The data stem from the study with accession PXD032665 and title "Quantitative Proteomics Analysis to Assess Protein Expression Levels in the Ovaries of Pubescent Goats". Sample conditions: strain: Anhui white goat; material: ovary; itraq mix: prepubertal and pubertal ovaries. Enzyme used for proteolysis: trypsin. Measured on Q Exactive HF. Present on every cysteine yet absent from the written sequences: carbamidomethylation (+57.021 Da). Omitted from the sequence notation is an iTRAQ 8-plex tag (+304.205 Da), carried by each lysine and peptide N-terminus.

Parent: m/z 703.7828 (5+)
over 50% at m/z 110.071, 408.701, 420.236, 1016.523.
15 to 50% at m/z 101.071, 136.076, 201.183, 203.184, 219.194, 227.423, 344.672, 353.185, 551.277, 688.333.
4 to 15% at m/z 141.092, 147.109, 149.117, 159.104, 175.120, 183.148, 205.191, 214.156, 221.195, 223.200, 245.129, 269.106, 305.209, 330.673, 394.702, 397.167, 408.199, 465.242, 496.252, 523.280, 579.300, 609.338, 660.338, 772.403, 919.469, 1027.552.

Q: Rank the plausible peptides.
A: DMHQILDAYENKKPFYLYTGR
Confidence in the match: almost certain, 99%

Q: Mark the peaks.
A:
y1+ 175.12
y4+ 496.25
y5+ 609.34
y6+ 772.40
y7+ 919.47
y8+ 1016.52
b1+ 420.24
b2+ 551.28
b3+ 688.33
b3++ 344.67
b4++ 408.70
b5++ 465.24
b7++ 579.30
a2+ 523.28
a3+ 660.34
internal PF 245.13
internal MH 269.11
internal MHQ 397.17
imm(Q) 101.07
imm(H) 110.07
imm(Y) 136.08